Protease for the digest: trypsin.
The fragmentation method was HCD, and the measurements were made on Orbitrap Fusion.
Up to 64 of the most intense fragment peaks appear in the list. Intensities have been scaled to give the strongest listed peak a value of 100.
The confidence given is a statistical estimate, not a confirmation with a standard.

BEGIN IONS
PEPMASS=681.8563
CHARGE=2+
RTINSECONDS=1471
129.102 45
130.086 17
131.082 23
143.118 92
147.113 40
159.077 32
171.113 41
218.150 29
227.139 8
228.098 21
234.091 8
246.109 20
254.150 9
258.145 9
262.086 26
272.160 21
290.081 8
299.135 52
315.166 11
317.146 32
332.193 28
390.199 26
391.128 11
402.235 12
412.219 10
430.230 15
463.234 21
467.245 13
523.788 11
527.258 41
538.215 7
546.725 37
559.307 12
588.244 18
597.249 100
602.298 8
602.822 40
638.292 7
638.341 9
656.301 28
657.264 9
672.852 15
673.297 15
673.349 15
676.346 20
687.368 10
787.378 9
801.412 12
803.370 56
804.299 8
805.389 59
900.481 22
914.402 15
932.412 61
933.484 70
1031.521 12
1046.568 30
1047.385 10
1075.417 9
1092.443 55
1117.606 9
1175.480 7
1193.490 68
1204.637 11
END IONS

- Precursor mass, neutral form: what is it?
  1361.698 Da [(m/z − 1.00728) × 2].

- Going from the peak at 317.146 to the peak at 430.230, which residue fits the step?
  gap=113.084; residue=leucine or isoleucine (L/I); residue mass=113.084

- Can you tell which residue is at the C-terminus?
  K, lysine.

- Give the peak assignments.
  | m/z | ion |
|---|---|
| 129.102 | y1-H2O |
| 130.086 | y1-NH3 |
| 131.082 | a2 |
| 147.113 | y1 |
| 159.077 | b2 |
| 218.150 | y2 |
| 228.098 | b3-H2O |
| 246.109 | b3 |
| 258.145 | internal KE |
| 299.135 | b4-H2O |
| 315.166 | y3-NH3 |
| 317.146 | b4 |
| 332.193 | y3 |
| 402.235 | a5 |
| 412.219 | b5-H2O |
| 430.230 | b5 |
| 463.234 | y4 |
| 467.245 | y8++ |
| 523.788 | y9++ |
| 559.307 | y10++ |
| 602.822 | y11++ |
| 638.341 | y12++ |
| 672.852 | p-H2O++ |
| 673.349 | p-NH3++ |
| 676.346 | y6 |
| 687.368 | b7 |
| 787.378 | y7-H2O |
| 801.412 | b8 |
| 805.389 | y7 |
| 900.481 | b9 |
| 933.484 | y8 |
| 1031.521 | b10 |
| 1046.568 | y9 |
| 1117.606 | y10 |
| 1204.637 | y11 |

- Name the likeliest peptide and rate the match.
  1) SASALKENVMNAK (prob. 99%)
Looks chimeric with: GITC(+57.02)EFEHNEK, charge 2, m/z 682.30; its peaks: b2 171.113, b3 272.160, y3 390.199, y4 527.258, y5 656.301, y6 803.370, y7 932.412, y8 1092.443, y9 1193.490